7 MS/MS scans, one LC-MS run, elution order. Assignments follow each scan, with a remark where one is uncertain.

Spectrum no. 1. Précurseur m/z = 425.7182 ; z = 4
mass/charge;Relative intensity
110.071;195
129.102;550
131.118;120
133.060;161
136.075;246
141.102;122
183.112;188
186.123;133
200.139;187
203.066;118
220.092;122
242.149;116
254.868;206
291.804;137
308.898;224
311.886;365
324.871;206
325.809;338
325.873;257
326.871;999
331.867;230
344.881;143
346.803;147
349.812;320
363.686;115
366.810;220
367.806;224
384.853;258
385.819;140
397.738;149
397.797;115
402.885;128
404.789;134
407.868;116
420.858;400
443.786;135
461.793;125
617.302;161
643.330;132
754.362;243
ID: IQVYSRHPAENGKSN
Chance of being right: 60%
Observed mass: 1698.844 Da
Peak assignments: 110.07 [imm H], 133.06 [y1], 136.08 [imm Y], 203.07 [y2-NH3], 220.09 [y2], 242.15 [b2]

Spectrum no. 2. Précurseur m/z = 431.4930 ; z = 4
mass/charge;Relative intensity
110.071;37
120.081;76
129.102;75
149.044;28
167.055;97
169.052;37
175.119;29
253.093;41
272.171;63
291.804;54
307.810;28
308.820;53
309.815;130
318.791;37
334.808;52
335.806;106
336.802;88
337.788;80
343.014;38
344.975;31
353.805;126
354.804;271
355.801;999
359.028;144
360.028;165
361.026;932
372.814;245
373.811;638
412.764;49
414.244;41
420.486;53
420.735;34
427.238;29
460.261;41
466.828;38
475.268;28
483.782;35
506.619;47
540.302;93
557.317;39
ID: STRFTFRTARQVPR
Chance of being right: 90%
Modifications: none
Bond coverage: 4 of 13
Observed mass: 1721.943 Da
Peak assignments: 120.08 [imm F], 175.12 [y1], 272.17 [y2], 414.24 [y7++], 427.24 [precursor-NH3++++], 460.26 [y11+++], 483.78 [y8-NH3++], 557.32 [y9-NH3++]

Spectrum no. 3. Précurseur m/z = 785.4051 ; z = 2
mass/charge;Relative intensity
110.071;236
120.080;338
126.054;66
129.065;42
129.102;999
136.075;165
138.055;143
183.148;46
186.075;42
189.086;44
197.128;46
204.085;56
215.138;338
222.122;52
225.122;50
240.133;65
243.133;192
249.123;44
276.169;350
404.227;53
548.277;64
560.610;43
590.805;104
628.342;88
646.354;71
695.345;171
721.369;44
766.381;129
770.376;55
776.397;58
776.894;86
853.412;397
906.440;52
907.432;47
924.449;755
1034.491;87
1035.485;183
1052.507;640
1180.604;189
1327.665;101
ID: EIFKQASAFSRASQ
Chance of being right: 99%
Modifications: none
Bond coverage: 8 of 13
Observed mass: 1568.796 Da
Peak assignments: 120.08 [imm F], 129.07 [y1-H2O], 215.14 [a2], 225.12 [b2-H2O], 243.13 [b2], 276.17 [FK internal], 404.23 [FKQ internal], 548.28 [y5], 590.81 [y11++], 628.34 [b5-H2O], 646.35 [b5], 695.35 [y6], 766.38 [y7], 776.40 [precursor-H2O++], 776.89 [precursor-NH3++], 853.41 [y8], 906.44 [y9-H2O], 924.45 [y9], 1034.49 [y10-H2O], 1035.49 [y10-NH3], 1052.51 [y10], 1180.60 [y11], 1327.67 [y12]

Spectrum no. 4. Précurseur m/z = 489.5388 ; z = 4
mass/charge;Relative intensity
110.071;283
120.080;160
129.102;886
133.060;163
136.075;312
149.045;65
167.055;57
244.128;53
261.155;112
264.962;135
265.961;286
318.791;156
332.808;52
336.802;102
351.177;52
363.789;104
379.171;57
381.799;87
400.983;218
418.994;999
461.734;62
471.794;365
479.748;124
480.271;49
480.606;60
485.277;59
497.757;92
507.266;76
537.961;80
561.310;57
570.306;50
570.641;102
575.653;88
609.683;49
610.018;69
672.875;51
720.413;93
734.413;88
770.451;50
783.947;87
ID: KPSGHLFFRKLGNLVKN
Chance of being right: 90%
Modifications: none
Bond coverage: 4 of 16
Observed mass: 1954.126 Da
Peak assignments: 110.07 [imm H], 120.08 [imm F], 133.06 [y1], 244.13 [y2-NH3], 261.16 [y2], 485.28 [precursor-NH3++++], 507.27 [b5], 609.68 [y16+++], 610.02 [y16+++ iso1]

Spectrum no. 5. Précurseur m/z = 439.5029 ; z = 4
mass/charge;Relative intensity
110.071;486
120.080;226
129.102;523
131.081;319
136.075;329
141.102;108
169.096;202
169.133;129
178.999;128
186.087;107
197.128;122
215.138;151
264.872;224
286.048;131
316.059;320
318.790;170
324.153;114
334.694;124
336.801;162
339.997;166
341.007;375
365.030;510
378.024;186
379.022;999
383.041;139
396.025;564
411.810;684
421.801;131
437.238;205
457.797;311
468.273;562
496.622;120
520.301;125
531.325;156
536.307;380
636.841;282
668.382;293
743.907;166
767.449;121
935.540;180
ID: VPPELVGQPAVHLKRD
Chance of being right: 90%
Modifications: none
Bond coverage: 6 of 15
Observed mass: 1753.982 Da
Peak assignments: 110.07 [imm H], 169.13 [a2], 197.13 [b2], 324.15 [PPE internal], 334.69 [y5++], 437.24 [PPEL internal], 468.27 [y8++], 531.33 [y4], 536.31 [b5], 668.38 [y5], 767.45 [y6], 935.54 [y8]

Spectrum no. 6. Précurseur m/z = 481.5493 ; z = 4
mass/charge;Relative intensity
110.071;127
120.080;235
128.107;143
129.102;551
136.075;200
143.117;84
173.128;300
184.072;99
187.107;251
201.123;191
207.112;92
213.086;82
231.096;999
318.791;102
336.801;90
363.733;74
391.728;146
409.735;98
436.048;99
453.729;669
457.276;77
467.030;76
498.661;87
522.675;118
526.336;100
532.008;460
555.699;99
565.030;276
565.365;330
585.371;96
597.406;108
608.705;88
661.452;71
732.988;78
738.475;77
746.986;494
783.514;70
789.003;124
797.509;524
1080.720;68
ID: VTGNKILRILKSKGLAPD
Chance of being right: 60%
Observed mass: 1922.168 Da
Peak assignments: 173.13 [a2], 201.12 [b2], 213.09 [y2-H2O], 231.10 [y2], 565.03 [b16+++], 565.37 [b16+++ iso1], 608.71 [y17+++]

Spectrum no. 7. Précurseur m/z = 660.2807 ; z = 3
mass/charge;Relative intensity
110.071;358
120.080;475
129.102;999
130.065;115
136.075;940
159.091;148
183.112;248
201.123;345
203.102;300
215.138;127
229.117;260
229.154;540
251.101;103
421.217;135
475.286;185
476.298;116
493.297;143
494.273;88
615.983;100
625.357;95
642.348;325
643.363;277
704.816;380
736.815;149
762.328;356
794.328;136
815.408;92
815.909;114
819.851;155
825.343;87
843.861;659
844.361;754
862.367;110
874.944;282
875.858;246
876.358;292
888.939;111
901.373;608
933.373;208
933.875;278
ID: LDYDFQRDYYDRM[Oxidation]Y
Chance of being right: 90%
Modifications: oxidation on M13
Bond coverage: 4 of 13
Observed mass: 1977.820 Da
Peak assignments: 120.08 [imm F], 136.08 [imm Y], 201.12 [a2], 229.12 [b2], 421.22 [y3-CH4SO], 704.82 [y10-CH4SO++], 736.82 [y10++], 762.33 [y11-CH4SO++], 794.33 [y11++], 843.86 [y12-CH4SO++], 844.36 [y12-CH4SO++ iso1], 862.37 [y6-CH4SO], 875.86 [y12++], 876.36 [y12++ iso1], 901.37 [y13-CH4SO++], 933.37 [y13++], 933.88 [y13++ iso1]

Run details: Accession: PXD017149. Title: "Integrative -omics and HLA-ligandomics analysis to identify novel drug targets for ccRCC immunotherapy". Sample species: Homo sapiens. Undigested sample; no protease applied. Which instrument and fragmentation? LTQ Orbitrap and HCD.